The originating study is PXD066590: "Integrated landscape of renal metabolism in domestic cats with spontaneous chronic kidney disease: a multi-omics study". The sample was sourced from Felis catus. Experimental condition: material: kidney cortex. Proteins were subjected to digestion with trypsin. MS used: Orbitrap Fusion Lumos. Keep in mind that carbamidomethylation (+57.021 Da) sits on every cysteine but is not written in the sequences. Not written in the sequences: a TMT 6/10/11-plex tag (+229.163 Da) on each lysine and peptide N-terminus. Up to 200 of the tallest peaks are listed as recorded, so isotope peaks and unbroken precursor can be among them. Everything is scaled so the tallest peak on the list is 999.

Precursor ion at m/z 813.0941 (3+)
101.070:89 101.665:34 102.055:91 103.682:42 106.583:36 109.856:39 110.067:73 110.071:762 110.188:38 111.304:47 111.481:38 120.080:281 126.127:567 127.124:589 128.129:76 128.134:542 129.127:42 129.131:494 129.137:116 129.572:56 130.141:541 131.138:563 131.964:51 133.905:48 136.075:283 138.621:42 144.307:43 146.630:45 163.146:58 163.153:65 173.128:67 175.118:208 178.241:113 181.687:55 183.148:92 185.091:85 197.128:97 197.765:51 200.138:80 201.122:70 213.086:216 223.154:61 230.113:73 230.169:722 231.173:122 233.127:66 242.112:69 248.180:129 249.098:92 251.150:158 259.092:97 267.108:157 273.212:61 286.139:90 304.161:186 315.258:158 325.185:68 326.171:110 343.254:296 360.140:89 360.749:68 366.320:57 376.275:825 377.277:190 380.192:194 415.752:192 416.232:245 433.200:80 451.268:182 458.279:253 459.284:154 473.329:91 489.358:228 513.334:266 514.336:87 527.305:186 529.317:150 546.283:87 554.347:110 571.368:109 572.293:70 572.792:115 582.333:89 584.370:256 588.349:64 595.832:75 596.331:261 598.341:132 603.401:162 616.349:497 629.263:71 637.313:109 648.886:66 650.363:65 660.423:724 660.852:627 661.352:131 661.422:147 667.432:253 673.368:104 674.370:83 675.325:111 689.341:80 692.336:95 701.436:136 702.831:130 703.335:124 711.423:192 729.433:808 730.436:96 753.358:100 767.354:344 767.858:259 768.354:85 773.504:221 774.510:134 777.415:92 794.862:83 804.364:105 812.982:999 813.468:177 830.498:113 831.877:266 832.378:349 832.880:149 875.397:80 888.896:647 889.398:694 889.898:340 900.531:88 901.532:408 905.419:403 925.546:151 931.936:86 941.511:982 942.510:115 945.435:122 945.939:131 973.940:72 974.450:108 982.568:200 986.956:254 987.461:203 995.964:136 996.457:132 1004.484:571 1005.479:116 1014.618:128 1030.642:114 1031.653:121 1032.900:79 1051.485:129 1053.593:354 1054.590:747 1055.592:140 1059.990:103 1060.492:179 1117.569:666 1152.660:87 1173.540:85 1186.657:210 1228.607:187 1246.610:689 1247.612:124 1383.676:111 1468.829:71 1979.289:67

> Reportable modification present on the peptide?
No, there is none to report.

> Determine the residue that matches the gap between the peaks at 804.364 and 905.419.
It works out to 101.055, which fits threonine (T) (residue mass 101.048).

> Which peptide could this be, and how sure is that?
ADLSIPDLHEIVTEELEER
Estimated confidence: firm

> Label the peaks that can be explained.
175.118 y1 | 304.161 y2 | 433.200 y3 | 546.283 y4 | 675.325 y5 | 804.364 y6 | 905.419 y7 | 1004.484 y8 | 1117.569 y9 | 1246.610 y10 | 1383.676 y11 | 692.336 y11^2 | 416.232 b2 | 529.317 b3 | 616.349 b4 | 729.433 b5 | 941.511 b7 | 1054.590 b8 | 596.331 b9^2 | 660.852 b10^2 | 1228.607 y10-18 | 598.341 b4-18 | 711.423 b5-18 | 273.212 a1 | 588.349 a4 | 701.436 a5 | 326.171 int. IPD | 360.140 int. TEE | 380.192 int. LHE | 102.055 E immonium | 110.071 H immonium | 230.169 intact tag | 126.127 tag reporter | 127.124 tag reporter | 128.129 tag reporter | 128.134 tag reporter | 129.127 tag reporter | 129.131 tag reporter | 129.137 tag reporter | 130.141 tag reporter | 131.138 tag reporter | 231.173 intact tag isotope | 661.352 b10^2 isotope | 730.436 b5 isotope | 942.510 b7 isotope | 1005.479 y8 isotope | 1055.592 b8 isotope | 1247.612 y10 isotope

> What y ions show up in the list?
y1, y2, y3, y4, y5, y6, y7, y8, y9, y10 and y11.

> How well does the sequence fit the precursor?
The m/z should be 813.0935 in theory, so the error is +0.7 ppm.

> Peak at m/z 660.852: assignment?
Assignment for m/z 660.852: b10^2, i.e. the first 10 residues (ADLSIPDLHE), charge 2+.

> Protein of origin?
Rap-GAP domain-containing protein (RALGAPB, A0ABI7YIC5), residues 1077 to 1095.